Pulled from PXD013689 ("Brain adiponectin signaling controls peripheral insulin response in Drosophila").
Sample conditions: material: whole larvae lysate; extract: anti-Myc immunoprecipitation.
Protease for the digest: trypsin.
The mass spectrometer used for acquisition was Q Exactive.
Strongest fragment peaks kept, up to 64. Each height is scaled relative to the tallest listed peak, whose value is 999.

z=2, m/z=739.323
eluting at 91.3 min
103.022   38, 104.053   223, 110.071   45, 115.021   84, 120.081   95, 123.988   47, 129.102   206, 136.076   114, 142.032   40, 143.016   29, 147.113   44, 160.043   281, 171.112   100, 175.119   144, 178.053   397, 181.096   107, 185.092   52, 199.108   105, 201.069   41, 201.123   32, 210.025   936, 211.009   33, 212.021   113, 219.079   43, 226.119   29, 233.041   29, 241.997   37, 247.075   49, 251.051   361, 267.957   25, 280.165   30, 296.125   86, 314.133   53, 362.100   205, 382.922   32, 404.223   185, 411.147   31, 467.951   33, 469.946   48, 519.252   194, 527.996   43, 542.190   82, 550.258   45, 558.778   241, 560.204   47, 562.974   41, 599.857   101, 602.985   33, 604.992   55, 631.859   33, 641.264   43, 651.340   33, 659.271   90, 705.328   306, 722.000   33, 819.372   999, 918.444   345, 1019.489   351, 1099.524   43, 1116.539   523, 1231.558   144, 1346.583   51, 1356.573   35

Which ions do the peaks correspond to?
104.053,M immonium
171.112,internal PT-CO
175.119,y1
181.096,internal PT-H2O
199.108,internal PT
201.123,internal TV
219.079,a2
247.075,b2
296.125,internal DPT-H2O
314.133,internal DPT
362.100,b3
404.223,y3
519.252,y4
542.190,b5-H2O
550.258,y9-NH3^2
558.778,y9^2
560.204,b5
641.264,b6-H2O
659.271,b6
705.328,y5
819.372,y6
918.444,y7
1019.489,y8
1099.524,y9-NH3
1116.539,y9
1231.558,y10
1346.583,y11

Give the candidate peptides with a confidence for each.
MDDPTVNWDQTR [0.99]

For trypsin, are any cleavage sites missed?
Missed sites: 0.